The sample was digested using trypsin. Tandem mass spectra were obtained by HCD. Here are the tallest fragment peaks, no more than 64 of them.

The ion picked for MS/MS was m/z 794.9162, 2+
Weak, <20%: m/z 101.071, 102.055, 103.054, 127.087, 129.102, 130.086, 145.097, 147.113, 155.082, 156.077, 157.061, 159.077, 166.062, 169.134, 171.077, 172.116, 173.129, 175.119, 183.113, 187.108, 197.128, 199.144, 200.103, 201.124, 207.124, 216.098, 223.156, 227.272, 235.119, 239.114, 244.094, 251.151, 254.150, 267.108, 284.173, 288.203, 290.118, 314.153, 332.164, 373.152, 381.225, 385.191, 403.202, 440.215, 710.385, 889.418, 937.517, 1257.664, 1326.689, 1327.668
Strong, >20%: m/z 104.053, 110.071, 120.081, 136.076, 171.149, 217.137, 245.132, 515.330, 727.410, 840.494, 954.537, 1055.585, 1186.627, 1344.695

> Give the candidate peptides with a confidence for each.
MISAMTNLPDNILR
Match probability: 99%

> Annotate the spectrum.
immonium M 104.053 | internal SA 159.077 | internal IS-CO 173.129 | y1 175.119 | internal IS-H2O 183.113 | internal IS 201.124 | internal TN 216.098 | a2 217.137 | b2 245.132 | y2 288.203 | internal SAM 290.118 | b3-H2O 314.153 | b3 332.164 | b4-H2O 385.191 | b4 403.202 | internal NLPD 440.215 | y4 515.330 | y6-NH3 710.385 | y6 727.410 | y7 840.494 | y8-NH3 937.517 | y8 954.537 | y9 1055.585 | y10 1186.627 | y11 1257.664 | y12-H2O 1326.689 | y12-NH3 1327.668 | y12 1344.695

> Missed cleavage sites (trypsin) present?
No, none.